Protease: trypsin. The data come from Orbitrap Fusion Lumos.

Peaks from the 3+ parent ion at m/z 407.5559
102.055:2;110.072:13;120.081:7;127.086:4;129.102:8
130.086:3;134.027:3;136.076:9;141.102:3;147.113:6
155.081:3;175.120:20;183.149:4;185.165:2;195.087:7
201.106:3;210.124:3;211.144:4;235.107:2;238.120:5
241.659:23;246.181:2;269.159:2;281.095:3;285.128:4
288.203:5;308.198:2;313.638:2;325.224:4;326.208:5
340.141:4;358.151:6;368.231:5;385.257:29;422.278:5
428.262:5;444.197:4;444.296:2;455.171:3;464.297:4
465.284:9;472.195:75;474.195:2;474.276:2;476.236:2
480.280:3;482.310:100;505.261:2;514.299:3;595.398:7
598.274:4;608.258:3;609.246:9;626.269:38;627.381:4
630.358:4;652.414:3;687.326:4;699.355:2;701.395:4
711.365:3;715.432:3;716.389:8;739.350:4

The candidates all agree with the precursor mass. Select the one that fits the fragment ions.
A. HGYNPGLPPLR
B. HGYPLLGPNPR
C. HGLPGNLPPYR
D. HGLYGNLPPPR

Best fit: A

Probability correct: 99%
Peak identities:
mz,ion
175.120,y1
288.203,y2
385.257,y3
482.310,y4
241.659,y4^2
595.398,y5
652.414,y6
195.087,b2
358.151,b3
472.195,b4
285.128,b5^2
626.269,b6
313.638,b6^2
739.350,b7
368.231,y3-NH3
464.297,y4-H2O
465.284,y4-NH3
340.141,b3-H2O
455.171,b4-NH3
608.258,b6-H2O
609.246,b6-NH3
444.197,a4
598.274,a6
127.086,int(PG-CO)
155.081,int(PG)
183.149,int(LP-CO)
211.144,int(LP)
308.198,int(LPP)
110.072,imm(H)
136.076,imm(Y)